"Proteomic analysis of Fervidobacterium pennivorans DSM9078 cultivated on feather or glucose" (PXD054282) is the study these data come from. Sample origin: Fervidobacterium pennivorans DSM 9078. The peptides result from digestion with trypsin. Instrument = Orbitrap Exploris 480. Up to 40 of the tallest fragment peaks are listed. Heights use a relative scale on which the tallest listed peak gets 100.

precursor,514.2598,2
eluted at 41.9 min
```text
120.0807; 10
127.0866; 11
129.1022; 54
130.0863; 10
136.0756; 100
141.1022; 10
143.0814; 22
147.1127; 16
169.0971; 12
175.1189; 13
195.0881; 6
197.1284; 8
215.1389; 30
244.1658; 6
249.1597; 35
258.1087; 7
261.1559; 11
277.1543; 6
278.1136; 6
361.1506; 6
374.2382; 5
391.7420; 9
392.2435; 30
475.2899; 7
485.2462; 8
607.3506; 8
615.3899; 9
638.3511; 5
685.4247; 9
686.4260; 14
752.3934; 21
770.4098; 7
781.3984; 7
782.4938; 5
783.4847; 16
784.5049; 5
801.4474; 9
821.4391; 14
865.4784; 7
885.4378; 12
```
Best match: AADYTM(+15.99)LVK
Confidence: 99%
Calculated mass: 1026.5056 Da
Mass error: -0.5 ppm
Cleavages seen: 4 of 8
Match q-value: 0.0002
Protein match: Glutamine synthetase, type I (Ferpe_1870, H9UEH6)
Identified fragments:
| m/z | ion |
|---|---|
| 147.11 | y1 +K |
| 607.35 | y5 |
| 770.41 | y6 +Y |
| 885.44 | y7 +D |
| 143.08 | b2 +AA |
| 258.11 | b3 +D |
| 129.10 | y1-18 |
| 130.09 | y1-17 |
| 752.39 | y6-18 |
| 821.44 | y7-64 |
| 136.08 | immonium Y |
Likely co-fragmented peptide: YLNYTLNK, 2+, precursor 514.77. Ions: y2 261.16, b2 277.15, y3 374.24, y4 475.29, y5 638.35, y7 865.48